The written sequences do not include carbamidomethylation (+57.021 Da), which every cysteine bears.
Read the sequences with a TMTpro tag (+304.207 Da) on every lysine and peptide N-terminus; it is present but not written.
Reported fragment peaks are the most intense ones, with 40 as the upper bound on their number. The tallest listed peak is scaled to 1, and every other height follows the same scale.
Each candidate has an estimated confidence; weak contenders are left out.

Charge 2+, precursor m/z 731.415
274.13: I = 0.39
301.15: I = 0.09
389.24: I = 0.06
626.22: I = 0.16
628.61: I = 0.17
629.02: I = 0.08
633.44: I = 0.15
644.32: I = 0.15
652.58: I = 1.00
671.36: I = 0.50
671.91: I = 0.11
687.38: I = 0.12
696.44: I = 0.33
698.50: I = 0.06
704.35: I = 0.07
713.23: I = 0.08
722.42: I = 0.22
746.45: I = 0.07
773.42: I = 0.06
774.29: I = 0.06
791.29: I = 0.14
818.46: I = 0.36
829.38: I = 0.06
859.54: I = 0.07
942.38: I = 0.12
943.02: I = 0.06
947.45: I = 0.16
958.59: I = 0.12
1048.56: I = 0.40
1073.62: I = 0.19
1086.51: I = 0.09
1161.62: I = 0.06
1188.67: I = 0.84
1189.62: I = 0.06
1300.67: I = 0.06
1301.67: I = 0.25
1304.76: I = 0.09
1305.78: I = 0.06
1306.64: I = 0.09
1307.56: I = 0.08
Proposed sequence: AQEILVDDVR (0.99)
Modified residues: only the fixed ones
Formula: C57[13C]7H109N15[15N]2O21
Matched intensity: 32%
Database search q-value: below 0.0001
From protein: Putative solute binding transport lipoprotein (KY5_1078c, A0A291Q3M4)
Residues: 487-496
Protein's organism: Streptomyces formicae
Annotated peaks:
b8: 1188.67
y2: 274.13
precursor-H2O++: 722.42
b7: 1073.62
b3: 633.44
y8 or b6: 958.59
y9: 1086.51
b4: 746.45
b5: 859.54
b8 isotope: 1189.62
y7: 829.38
y3: 389.24
y6-H2O: 698.50

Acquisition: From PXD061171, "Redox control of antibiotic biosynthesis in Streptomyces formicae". The sample was prepared from Streptomyces formicae. Recorded for this sample: material: whole-cell biomass; medium: SFM agar; time: 5 days growth. Digestion of the proteins employed trypsin. Spectra were recorded on Orbitrap Eclipse using CID fragmentation. Expect fragment mass errors of up to 0.5 m/z.